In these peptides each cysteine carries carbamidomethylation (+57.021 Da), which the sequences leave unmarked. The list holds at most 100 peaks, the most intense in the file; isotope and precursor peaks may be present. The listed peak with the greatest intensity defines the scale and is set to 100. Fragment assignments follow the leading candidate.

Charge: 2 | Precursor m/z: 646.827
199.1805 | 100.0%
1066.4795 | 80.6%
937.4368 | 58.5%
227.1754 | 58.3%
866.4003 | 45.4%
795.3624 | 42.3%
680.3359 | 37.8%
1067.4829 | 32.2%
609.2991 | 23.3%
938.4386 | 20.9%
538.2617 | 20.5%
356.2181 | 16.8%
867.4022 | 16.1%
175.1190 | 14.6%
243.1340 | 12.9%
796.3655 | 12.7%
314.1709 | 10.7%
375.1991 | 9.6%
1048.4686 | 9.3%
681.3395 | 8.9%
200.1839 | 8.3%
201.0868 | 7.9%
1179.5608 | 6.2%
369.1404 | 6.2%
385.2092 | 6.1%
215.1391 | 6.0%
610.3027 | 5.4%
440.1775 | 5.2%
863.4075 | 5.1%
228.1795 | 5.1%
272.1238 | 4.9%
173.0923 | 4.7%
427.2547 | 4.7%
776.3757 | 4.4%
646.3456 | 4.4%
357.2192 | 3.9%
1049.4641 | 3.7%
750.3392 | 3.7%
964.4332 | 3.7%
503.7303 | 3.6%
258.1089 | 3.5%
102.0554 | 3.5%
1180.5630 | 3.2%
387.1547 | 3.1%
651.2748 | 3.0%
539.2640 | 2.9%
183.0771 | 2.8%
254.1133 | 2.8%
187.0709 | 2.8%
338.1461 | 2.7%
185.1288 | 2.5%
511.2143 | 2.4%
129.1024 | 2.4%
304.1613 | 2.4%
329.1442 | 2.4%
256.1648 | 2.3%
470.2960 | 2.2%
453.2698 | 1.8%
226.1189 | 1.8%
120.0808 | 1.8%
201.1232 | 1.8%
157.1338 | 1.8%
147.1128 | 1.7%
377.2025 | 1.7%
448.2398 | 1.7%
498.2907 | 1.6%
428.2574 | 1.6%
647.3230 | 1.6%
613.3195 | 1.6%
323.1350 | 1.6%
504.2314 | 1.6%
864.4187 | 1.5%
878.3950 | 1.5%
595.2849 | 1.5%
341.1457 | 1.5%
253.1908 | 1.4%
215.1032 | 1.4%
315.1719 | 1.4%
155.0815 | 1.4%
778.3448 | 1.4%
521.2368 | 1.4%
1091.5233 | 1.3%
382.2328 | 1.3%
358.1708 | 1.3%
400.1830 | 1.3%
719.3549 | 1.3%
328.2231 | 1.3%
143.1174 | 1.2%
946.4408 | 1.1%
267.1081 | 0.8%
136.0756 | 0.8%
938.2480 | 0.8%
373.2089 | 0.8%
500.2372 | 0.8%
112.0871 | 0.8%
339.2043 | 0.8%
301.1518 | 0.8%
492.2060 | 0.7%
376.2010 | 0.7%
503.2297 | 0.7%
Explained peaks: imm E at 102.06 | imm R-NH3 at 112.09 | imm Y at 136.08 | internal EA-CO at 173.09 | y1 at 175.12 | internal EA-H2O at 183.08 | internal AD at 187.07 | a2 at 199.18 | a2 isotope at 200.18 | internal EA at 201.09 | internal LE-CO at 215.14 | b2 at 227.18 | b2 isotope at 228.18 | internal LE at 243.13 | internal EAA-H2O at 254.11 | internal AAD at 258.11 | internal EAA at 272.12 | y2 at 304.16 | internal LEA at 314.17 | internal LEA isotope at 315.17 | a3 at 328.22 | internal AADA at 329.14 | b3 at 356.22 | b3 isotope at 357.22 | y3-NH3 at 358.17 | y3 at 375.20 | y3 isotope at 376.20 | internal LEAA at 385.21 | b4 at 427.25 | b4 isotope at 428.26 | a5 at 470.30 | b5 at 498.29 | y4-NH3 at 521.24 | y4 at 538.26 | y4 isotope at 539.26 | y5 at 609.30 | y5 isotope at 610.30 | b6 at 613.32 | y6 at 680.34 | y6 isotope at 681.34 | y7 at 795.36 | y7 isotope at 796.37 | y8 at 866.40 | y8 isotope at 867.40 | y9 at 937.44 | y9 isotope at 938.44 | y10-H2O at 1048.47 | y10-H2O isotope at 1049.46 | y10 at 1066.48 | y10 isotope at 1067.48 | y11 at 1179.56 | y11 isotope at 1180.56
Match: LLEAADAAYAER
Assignment confidence: 99%
Chemical formula: C56H89N15O20
Calculated monoisotopic mass: 1291.6408 Da
Bonds covered: 11 of 11
Source protein: Protein translocase subunit SecA (secA, A0A3G8M881)
Neutral mass: 1291.639 Da
Order not fixed by the main ion series: none
Probable co-eluting peptide: EHAPSEVVDISGGDVATEK [z=3] - y1 at 147.11 | b2 at 267.11 | b3 at 338.15 | y3 at 377.20 | y4 at 448.24 | b6 at 651.27 | y7 at 719.35 | b7 at 750.34 | y8 at 776.38 | y9 at 863.41 | b9 at 964.43 | y11 at 1091.52

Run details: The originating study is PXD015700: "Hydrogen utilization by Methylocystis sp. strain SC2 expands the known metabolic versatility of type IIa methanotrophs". Sample species: Methylocystis hydrogenophila. Cell pellets lysed by sonication in 2% sodium deoxycholate with TCEP at 95 °C, alkylated with iodoacetamide, digested with LysC and trypsin, SDC removed with TFA, C18 desalted; label-free LC-MS/MS on Q Exactive. Sample details: strain: SC2; material: cells. Protein digestion was performed with trypsin. Instrument for these spectra: Q Exactive.